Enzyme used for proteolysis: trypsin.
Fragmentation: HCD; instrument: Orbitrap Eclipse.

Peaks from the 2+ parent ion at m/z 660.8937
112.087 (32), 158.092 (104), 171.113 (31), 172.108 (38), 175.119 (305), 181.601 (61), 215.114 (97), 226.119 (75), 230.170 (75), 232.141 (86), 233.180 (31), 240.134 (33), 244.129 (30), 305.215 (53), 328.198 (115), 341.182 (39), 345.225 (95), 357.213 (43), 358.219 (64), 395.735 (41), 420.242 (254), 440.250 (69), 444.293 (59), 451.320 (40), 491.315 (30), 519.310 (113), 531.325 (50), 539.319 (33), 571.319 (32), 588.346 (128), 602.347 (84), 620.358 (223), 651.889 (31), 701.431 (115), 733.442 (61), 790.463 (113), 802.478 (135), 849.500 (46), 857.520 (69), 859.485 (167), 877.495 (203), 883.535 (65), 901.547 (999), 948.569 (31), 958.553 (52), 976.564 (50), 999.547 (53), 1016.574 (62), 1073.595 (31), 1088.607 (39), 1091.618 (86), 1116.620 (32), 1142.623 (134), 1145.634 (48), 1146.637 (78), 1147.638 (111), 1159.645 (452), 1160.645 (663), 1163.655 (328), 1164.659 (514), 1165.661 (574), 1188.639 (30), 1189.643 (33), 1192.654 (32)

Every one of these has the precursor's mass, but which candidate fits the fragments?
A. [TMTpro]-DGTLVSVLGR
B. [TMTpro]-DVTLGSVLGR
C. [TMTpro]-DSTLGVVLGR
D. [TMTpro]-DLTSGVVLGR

B, sequence [TMTpro]-DVTLGSVLGR.

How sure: 99%
Fragment matches: {"R-NH3 immonium": 112.087, "y1-NH3": 158.092, "int. LG": 171.113, "y1": 175.119, "y2-NH3": 215.114, "int. GSV-H2O": 226.119, "y2": 232.141, "int. GSV": 244.129, "whole tag": 305.215, "y3-NH3": 328.198, "y3": 345.225, "int. LGSV": 357.213, "b1": 420.242, "y4": 444.293, "a2": 491.315, "b2": 519.310, "y5": 531.325, "y6-NH3": 571.319, "y6": 588.346, "b3-H2O": 602.347, "b3": 620.358, "precursor-H2O²⁺": 651.889, "y7": 701.431, "b4": 733.442, "b5": 790.463, "y8": 802.478, "a6": 849.500, "b6-H2O": 859.485, "b6": 877.495, "y9-H2O": 883.535, "y9": 901.547, "a7": 948.569, "b7-H2O": 958.553, "b7": 976.564}